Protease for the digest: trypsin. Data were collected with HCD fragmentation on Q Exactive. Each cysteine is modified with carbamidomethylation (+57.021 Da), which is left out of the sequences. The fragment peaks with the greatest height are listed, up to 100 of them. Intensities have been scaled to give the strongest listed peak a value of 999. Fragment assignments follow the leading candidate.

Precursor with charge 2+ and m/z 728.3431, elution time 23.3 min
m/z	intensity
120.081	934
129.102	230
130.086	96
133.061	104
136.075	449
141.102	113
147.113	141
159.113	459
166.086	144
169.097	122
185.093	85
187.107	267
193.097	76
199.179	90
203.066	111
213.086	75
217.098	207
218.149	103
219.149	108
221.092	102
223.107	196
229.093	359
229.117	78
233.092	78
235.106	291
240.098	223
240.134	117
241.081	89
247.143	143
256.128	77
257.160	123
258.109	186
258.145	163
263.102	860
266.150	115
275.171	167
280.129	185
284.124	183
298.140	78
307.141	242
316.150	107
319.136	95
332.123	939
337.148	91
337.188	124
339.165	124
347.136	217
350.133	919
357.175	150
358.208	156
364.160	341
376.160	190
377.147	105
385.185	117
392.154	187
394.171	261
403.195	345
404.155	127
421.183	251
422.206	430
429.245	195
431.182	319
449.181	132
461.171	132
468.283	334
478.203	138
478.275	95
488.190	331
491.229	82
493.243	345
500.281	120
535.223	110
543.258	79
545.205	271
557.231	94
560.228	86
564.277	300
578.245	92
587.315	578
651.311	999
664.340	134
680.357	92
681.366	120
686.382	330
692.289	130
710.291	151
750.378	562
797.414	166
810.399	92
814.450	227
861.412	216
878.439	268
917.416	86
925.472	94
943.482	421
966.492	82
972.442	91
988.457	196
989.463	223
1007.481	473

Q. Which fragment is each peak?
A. y1 147.113, y2 275.171, y3 422.206, y4 493.243, y5 564.277, y6 651.311, y7 750.378, y8 878.439, y9 1007.481, b2 263.102, b3 350.133, b5 578.245, y1-H2O 129.102, y1-NH3 130.086, y2-H2O 257.160, y2-NH3 258.145, y3-CH4SO 358.208, y4-CH4SO 429.245, y5-CH4SO 500.281, y6-CH4SO 587.315, y7-CH4SO 686.382, y8-NH3 861.412, y9-CH4SO 943.482, y9-H2O 989.463, b3-H2O 332.123, b5-H2O 560.228, a2 235.106, int(SVE-H2O) 298.140, int(SVE) 316.150, int(VEQ-H2O) 339.165, int(AM[+15.9949]Q) 347.136, int(VEQ) 357.175, int(SAAM[+15.9949]) 377.147, immonium F 120.081

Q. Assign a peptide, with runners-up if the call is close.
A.
1) FDSVEQVSAAM[+15.9949]QK	0.99

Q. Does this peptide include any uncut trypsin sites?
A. Zero missed sites.

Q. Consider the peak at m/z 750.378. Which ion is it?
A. What appears at m/z 750.378 is y7, namely the last 7 residues (VSAAMQK), charge 1+.

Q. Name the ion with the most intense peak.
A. That's y6 at m/z 651.311, in other words the last 6 residues (SAAMQK), charge 1+.

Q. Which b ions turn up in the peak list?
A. b2, b3 and b5.